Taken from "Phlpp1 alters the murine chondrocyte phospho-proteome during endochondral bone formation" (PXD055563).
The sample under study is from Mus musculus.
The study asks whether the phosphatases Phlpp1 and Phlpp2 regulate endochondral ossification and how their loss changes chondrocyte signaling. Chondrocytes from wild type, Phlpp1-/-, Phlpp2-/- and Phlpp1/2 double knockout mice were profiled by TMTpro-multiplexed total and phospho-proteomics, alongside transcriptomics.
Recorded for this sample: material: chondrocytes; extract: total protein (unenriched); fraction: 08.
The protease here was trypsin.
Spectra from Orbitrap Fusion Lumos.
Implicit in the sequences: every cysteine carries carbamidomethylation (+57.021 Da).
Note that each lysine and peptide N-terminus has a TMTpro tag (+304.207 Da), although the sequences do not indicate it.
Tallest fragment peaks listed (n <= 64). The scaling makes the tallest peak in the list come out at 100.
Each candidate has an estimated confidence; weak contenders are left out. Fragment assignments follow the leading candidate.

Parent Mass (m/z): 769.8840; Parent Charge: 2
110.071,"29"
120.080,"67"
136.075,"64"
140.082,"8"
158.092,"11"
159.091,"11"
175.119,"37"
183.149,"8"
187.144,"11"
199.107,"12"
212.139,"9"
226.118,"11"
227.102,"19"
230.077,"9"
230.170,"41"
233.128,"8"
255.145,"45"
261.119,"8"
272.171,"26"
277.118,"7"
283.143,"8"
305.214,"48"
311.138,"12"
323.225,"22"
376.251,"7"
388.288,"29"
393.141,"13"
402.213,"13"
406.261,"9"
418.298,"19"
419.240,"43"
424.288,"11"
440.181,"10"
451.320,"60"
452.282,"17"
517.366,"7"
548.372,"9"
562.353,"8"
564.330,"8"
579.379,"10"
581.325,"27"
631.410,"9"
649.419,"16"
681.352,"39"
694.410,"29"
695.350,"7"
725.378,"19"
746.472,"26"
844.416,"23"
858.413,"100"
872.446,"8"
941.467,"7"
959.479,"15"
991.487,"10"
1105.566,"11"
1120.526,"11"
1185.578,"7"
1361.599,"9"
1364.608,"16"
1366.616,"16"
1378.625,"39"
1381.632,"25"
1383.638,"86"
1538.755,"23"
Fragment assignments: 120.080 -> F immonium, 136.075 -> Y immonium, 158.092 -> y1-NH3, 175.119 -> y1, 255.145 -> y2-NH3, 272.171 -> y2, 305.214 -> intact tag, 393.141 -> internal-NDY, 402.213 -> y3-NH3, 419.240 -> y3, 424.288 -> a1, 440.181 -> internal-YFE, 452.282 -> b1, 681.352 -> b3, 695.350 -> y5, 844.416 -> b4, 858.413 -> y6, 991.487 -> b5, 1120.526 -> b6, 1538.755 -> p
Peptide candidates:
1. FNDYFEFPR: 99%
Modified residues: only the fixed ones
Formula: C68[13C]7H100N14[15N]2O19
Intensity explained: 45%
Bond coverage: 7 of 8
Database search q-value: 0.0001
Measured neutral mass: 1537.753 Da
Residues the ladder does not order: N2-D3
Further peaks fit a co-eluting peptide: FGSEFSPELQASFQK (3+, m/z 770.75): 451.320 -> y1, 579.379 -> y2, 725.378 -> b4, 872.446 -> b5, 959.479 -> b6, 1185.578 -> b8